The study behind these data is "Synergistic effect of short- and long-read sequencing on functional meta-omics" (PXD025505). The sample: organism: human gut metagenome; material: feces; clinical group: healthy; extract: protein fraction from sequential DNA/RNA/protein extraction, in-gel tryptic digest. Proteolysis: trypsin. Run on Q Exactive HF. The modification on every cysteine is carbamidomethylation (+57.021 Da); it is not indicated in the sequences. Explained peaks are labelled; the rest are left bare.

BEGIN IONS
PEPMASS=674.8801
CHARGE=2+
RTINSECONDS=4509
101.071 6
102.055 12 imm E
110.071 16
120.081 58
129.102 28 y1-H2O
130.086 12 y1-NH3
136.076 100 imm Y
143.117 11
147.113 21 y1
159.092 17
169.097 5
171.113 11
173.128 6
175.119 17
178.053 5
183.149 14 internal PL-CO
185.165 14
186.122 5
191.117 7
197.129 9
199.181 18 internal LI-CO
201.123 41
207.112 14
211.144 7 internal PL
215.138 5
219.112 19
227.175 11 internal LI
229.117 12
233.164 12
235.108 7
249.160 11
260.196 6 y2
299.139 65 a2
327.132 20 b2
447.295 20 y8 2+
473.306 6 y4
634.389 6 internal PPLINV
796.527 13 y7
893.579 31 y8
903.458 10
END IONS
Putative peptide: YYEPPLINVIK, 99%
Modifications: none; Chemical formula: C66H101N13O17; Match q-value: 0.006; Precursor neutral mass: 1347.746 Da; Residues whose order the peaks leave open: P5-I7, N8-V9